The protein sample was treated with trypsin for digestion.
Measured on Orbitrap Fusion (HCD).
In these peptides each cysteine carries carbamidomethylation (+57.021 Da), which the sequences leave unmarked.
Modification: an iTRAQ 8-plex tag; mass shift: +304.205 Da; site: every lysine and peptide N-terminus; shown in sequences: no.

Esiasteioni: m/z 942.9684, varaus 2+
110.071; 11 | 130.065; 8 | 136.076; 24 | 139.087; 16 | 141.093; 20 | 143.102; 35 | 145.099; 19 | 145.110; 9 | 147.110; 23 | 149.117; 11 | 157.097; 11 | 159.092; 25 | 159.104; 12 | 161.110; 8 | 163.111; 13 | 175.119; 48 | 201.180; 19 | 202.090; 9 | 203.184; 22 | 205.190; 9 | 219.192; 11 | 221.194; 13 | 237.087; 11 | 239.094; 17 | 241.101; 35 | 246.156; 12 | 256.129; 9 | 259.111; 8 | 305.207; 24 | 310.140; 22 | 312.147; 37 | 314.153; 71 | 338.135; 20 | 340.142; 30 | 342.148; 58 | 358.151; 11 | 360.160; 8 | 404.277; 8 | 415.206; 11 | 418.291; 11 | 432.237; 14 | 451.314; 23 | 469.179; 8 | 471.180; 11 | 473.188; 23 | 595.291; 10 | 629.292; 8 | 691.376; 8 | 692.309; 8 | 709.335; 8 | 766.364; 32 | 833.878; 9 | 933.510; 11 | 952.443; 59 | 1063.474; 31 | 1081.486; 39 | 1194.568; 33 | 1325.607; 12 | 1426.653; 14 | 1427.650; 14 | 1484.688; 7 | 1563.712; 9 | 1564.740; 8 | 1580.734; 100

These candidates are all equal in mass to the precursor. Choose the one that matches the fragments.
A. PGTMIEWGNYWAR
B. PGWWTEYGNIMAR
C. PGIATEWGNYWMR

Answer: A (PGTMIEWGNYWAR).

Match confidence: very strong, 99%
What each peak is: Imm-Y (136.076); Imm-W (159.092); y1 (175.119); y2 (246.156); WGN internal (358.151); y3-NH3 (415.206); y3 (432.237); b4 (691.376); y5-NH3 (692.309); y5 (709.335); y6 (766.364); b6 (933.510); y7 (952.443); y8-H2O (1063.474); y8 (1081.486); y9 (1194.568); y10 (1325.607); y11 (1426.653); y11 iso1 (1427.650)